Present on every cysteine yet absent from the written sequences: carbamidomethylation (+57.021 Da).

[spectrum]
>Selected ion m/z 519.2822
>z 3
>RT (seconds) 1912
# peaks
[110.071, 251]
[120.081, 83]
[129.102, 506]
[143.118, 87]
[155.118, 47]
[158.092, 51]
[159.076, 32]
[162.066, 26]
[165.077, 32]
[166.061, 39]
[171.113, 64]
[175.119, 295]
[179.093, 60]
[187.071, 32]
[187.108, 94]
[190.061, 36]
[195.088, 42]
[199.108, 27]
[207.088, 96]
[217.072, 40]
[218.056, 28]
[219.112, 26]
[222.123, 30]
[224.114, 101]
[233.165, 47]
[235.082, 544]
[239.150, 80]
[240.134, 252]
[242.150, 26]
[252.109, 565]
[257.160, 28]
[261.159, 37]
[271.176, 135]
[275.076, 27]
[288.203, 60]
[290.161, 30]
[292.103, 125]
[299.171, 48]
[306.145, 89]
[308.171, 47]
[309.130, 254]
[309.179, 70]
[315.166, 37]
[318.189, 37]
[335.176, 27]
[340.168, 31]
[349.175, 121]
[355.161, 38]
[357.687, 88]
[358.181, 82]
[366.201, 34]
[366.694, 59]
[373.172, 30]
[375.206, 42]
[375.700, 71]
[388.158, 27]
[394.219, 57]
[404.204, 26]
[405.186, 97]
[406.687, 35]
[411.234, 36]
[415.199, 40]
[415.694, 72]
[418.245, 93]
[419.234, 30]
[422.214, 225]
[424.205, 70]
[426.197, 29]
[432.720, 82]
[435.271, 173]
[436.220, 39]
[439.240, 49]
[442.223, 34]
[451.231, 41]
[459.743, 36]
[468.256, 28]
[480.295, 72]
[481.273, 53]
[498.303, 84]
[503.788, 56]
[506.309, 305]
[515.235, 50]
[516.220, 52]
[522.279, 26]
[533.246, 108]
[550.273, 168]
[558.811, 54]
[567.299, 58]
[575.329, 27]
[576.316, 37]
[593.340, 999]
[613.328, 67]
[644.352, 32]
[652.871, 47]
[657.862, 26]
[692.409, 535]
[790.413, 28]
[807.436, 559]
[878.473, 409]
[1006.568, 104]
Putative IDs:
#1 NHGLQKADVSAFLR, 99%
Modified residues: none | Formula: C68H110N22O20 | Precursor error: -1.2 ppm | Share of listed intensity explained: 73% | Order taken from the database: N1-H2
Ions assigned: y1 at 175.119, y2 at 288.203, y3 at 435.271, y4 at 506.309, y5 at 593.340, y6 at 692.409, y7 at 807.436, y8 at 878.473, y9 at 1006.568, y9(2+) at 503.788, y12(2+) at 652.871, b2 at 252.109, b3 at 309.130, b4 at 422.214, b5 at 550.273, b7(2+) at 375.206, b8(2+) at 432.720, y1-NH3 at 158.092, y2-NH3 at 271.176, y3-NH3 at 418.245, y5-H2O at 575.329, y5-NH3 at 576.316, y7-NH3 at 790.413, y10-H2O(2+) at 558.811, y12-NH3(2+) at 644.352, b2-NH3 at 235.082, b3-NH3 at 292.103, b4-H2O at 404.204, b4-NH3 at 405.186, b5-NH3 at 533.246, b7-H2O(2+) at 366.201, b7-NH3(2+) at 366.694, b8-NH3(2+) at 424.205, a2 at 224.114, a4 at 394.219, a5 at 522.279, internal GL-CO at 143.118, internal SA at 159.076, internal GL at 171.113, internal AD at 187.071, internal VS at 187.108, internal HG at 195.088, internal AF at 219.112, internal FL-CO at 233.165, internal LQ at 242.150, internal QK at 257.160, internal FL at 261.159, internal GLQ at 299.171, internal SAF at 306.145, internal HGL at 308.171, internal KAD at 315.166, internal ADVS at 373.172, imm. H at 110.071, imm. F at 120.081

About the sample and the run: Recorded for this sample: run type: standard. These are HCD spectra. No biological sample was used; the peptides were synthesised.